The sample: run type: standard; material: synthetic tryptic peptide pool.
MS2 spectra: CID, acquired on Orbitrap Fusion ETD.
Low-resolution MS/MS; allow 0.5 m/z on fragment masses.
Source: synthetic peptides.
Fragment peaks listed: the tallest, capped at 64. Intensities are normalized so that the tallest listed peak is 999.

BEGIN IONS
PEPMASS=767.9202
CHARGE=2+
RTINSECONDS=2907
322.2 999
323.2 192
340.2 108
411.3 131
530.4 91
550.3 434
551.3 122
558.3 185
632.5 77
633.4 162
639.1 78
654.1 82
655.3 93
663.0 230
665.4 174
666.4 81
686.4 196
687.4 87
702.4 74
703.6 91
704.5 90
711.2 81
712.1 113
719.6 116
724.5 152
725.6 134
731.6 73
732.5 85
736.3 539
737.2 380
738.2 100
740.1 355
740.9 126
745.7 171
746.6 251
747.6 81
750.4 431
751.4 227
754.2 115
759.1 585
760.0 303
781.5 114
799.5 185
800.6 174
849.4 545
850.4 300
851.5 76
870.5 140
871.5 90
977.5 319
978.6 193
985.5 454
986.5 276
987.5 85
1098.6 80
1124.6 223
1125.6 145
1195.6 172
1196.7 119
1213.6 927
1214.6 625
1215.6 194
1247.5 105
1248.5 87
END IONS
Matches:
  PLEAFKLADLDFR (prob. 99%)
PTMs: none
Molecular formula: C72H111N17O20
Mass error: +4.4 ppm
Explained intensity: 65%
Precursor neutral mass: 1533.826 Da
Peptide ends: one end was not made by the enzyme
Residues whose order the peaks leave open: F12-R13
Assigned peaks: y2 at 322.2 | y4 at 550.3 | y5 at 665.4 | y6 at 736.3 | y7 at 849.4 | y8 at 977.5 | y9 at 1124.6 | y10 at 1195.6 | y11²⁺ at 663.0 | y12²⁺ at 719.6 | b3 at 340.2 | b4 at 411.3 | b5 at 558.3 | b6 at 686.4 | b7 at 799.5 | b8 at 870.5 | b9 at 985.5 | b10 at 1098.6 | b11 at 1213.6 | b7-H2O at 781.5 | a5 at 530.4 | prec-H2O²⁺ at 759.1 | y4 isotope at 551.3 | y5 isotope at 666.4 | b6 isotope at 687.4 | y7 isotope at 850.4 | b8 isotope at 871.5 | y8 isotope at 978.6 | b9 isotope at 986.5 | y9 isotope at 1125.6 | y10 isotope at 1196.7 | b11 isotope at 1214.6